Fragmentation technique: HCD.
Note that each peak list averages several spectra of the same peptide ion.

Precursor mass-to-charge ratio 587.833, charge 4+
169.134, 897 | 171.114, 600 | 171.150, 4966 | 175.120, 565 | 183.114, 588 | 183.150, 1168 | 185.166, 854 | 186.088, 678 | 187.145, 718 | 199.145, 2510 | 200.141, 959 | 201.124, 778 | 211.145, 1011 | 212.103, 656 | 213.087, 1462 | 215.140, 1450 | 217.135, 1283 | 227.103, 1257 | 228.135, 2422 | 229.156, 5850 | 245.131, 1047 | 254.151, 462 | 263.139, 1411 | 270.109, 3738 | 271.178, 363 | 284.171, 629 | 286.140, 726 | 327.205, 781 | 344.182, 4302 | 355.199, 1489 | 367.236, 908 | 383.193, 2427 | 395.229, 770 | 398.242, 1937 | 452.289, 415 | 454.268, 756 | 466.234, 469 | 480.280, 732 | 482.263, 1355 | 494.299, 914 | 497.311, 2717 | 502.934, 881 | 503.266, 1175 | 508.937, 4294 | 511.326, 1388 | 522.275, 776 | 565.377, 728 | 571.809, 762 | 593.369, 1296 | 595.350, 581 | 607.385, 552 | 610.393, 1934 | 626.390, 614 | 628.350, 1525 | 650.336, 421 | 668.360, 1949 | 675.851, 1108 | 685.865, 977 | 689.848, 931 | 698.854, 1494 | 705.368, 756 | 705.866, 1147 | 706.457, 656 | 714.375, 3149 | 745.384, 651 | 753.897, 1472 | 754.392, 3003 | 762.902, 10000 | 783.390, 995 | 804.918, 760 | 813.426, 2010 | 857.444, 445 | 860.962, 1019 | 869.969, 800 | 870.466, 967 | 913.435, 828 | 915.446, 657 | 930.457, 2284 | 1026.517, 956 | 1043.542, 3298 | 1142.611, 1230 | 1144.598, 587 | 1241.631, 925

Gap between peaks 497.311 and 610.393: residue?
They sit 113.082 apart, and that matches leucine or isoleucine (L/I) (residue mass 113.084).

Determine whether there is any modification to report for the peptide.
Negative.

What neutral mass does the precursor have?
2347.303 Da. Working: subtract the proton mass 1.00728 from the m/z, then multiply by 4.

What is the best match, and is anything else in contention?
- VVLNALLTPGDLVLFDRNNHK	very high, 99%

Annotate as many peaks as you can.
a2 171.150, int. NA 186.088, int. LT-CO 187.145, b2 199.145, int. LN-CO 200.141, int. LT 215.140, int. LN 228.135, int. PGD 270.109, y2 284.171, int. GDL 286.140, int. VLN 327.205, y6-H2O++ 383.193, int. VLNA 398.242, b5-NH3 480.280, int. PGDLV 482.263, b5 497.311, y13+++ 508.937, y8++ 522.275, y9++ 571.809, b6-NH3 593.369, int. PGDLVL 595.350, b6 610.393, y10++ 628.350, y5 668.360, y11++ 685.865, y12-H2O++ 705.368, y12-NH3++ 705.866, b7-NH3 706.457, y12++ 714.375, y13-H2O++ 753.897, y13-NH3++ 754.392, y13++ 762.902, y6 783.390, y14-NH3++ 804.918, y14++ 813.426, y15-H2O++ 860.962, y15++ 869.969, y15++ isotope 870.466, y7-NH3 913.435, y7 930.457, y8-NH3 1026.517, y8 1043.542, y9 1142.611

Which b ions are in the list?
b2, b5 and b6.

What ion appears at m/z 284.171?
m/z 284.171: y2, the last 2 residues (HK), charge 1+.

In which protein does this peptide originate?
Inducible ornithine decarboxylase (speF, P24169), residues 205 to 225.